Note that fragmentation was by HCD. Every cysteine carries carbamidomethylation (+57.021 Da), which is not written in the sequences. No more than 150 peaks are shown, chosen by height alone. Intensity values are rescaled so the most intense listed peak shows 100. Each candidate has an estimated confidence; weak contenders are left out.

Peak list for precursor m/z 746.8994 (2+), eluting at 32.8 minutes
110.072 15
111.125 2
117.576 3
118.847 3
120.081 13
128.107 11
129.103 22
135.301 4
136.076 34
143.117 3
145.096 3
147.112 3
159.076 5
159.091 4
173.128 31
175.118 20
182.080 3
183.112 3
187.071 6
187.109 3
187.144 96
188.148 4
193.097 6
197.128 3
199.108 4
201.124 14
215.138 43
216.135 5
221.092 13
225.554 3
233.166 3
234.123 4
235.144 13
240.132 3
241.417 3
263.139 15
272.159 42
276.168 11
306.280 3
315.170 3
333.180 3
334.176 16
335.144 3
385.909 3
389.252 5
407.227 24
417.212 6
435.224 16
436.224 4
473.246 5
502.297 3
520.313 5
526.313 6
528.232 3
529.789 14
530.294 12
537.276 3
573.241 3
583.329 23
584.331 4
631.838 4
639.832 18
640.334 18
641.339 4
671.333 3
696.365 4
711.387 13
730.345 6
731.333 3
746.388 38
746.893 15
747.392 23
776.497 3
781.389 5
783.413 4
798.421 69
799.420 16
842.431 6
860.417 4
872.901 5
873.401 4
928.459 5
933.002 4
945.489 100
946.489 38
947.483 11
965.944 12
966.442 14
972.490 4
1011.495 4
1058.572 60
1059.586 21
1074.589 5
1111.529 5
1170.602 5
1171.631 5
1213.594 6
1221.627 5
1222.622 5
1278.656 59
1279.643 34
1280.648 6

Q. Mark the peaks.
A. y1 = 175.118, y2 = 276.168, y3 = 389.252, y4 = 526.313, y5 = 583.329, y6 = 711.387, y7 = 798.421, y8 = 945.489, y8^2+ = 473.246, y9 = 1058.572, y9^2+ = 529.789, y10 = 1221.627, y11 = 1278.656, y11^2+ = 639.832, b2 = 215.138, b3 = 272.159, b4 = 435.224, y7-17 = 781.389, y8-17 = 928.459, b2-18 = 197.128, b4-18 = 417.212, a2 = 187.144, a4 = 407.227, p^2+ = 746.893, GY-28 internal = 193.097, GY internal = 221.092, LGY internal = 334.176, imm. H = 110.072, imm. F = 120.081, imm. Y = 136.076, a2 isotope = 188.148, b4 isotope = 436.224, y9^2+ isotope = 530.294, y5 isotope = 584.331, y11^2+ isotope = 640.334, p^2+ isotope = 747.392, y7 isotope = 799.420, y8 isotope = 946.489, y10 isotope = 1222.622

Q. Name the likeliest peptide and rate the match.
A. {"TLGYLFSQGHLTR": 0.99}